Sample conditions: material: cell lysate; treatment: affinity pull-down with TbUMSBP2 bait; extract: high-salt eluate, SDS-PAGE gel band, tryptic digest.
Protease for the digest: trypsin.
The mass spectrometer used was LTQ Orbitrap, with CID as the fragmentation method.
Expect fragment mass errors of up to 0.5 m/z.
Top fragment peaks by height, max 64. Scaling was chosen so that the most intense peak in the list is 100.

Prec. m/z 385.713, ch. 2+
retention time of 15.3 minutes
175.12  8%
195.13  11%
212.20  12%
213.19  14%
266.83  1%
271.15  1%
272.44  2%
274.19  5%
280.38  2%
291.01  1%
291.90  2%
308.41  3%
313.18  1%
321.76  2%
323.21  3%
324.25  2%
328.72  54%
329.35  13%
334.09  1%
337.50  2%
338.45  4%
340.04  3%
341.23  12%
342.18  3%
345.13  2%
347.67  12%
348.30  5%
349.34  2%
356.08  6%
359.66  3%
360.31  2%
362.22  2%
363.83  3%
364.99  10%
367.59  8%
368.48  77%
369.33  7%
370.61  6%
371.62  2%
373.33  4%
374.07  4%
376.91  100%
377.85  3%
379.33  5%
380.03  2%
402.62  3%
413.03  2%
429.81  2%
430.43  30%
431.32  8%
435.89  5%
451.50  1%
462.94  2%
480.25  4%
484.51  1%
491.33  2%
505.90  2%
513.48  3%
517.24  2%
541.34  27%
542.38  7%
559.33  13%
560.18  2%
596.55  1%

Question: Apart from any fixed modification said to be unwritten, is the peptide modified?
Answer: Nope.

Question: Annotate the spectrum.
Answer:
m/z 175.12: y1
m/z 195.13: b2-NH3
m/z 212.20: b2
m/z 274.19: y2
m/z 323.21: b3-H2O
m/z 328.72: y6^2
m/z 341.23: b3
m/z 373.33: y3
m/z 376.91: parent-H2O^2
m/z 430.43: y4
m/z 431.32: y4+i
m/z 480.25: b5-NH3
m/z 541.34: y5-H2O
m/z 559.33: y5
m/z 560.18: y5+i

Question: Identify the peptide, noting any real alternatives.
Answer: NPEGVVR
Confidence: 99%